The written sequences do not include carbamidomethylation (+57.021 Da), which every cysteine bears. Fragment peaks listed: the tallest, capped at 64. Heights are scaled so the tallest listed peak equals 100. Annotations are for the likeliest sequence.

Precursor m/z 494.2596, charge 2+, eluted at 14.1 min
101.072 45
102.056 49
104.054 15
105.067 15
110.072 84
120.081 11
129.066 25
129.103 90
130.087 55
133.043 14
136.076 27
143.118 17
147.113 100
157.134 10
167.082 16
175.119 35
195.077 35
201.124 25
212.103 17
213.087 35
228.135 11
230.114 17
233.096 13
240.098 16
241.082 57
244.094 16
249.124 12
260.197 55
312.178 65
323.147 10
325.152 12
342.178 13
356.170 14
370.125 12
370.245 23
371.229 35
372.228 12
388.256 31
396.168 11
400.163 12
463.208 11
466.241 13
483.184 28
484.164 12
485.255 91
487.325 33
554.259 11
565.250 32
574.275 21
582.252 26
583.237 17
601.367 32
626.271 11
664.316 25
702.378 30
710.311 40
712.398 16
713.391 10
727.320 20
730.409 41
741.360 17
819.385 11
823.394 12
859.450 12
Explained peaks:
mz,ion
101.072,a1
102.056,immonium E
129.103,y1-H2O
130.087,y1-NH3
147.113,y1
228.135,VQ internal
230.114,a2
240.098,b2-H2O
241.082,b2-NH3
244.094,EN internal
260.197,y2
342.178,NVQ internal
370.125,b3-NH3
370.245,y3-H2O
371.229,y3-NH3
388.256,y3
483.184,b4-H2O
484.164,b4-NH3
485.255,parent-H2O++
487.325,y4
582.252,b5-H2O
583.237,b5-NH3
601.367,y5
710.311,b6-H2O
712.398,y6-H2O
713.391,y6-NH3
730.409,y6
823.394,b7-H2O
859.450,y7
Suggested sequence: QEENVQLK
P(correct): 99%
Alternative assignments: none found
Modifications: none
Monoisotopic mass: 986.5033 Da
Mass error: +1.4 ppm
Matched intensity: 57%
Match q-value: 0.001
Protein match: Ribosome-binding protein 1-like (LOC116301044, A0A6P8IH09)
Protein positions: 370-377
Observed mass: 986.505 Da

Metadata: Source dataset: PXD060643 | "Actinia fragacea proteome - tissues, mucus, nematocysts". The sample derives from Actinia fragacea. Sample details: extract: SDT buffer protein extract, trypsin digest. Proteolysis was carried out with trypsin. Measured on Q Exactive HF (HCD).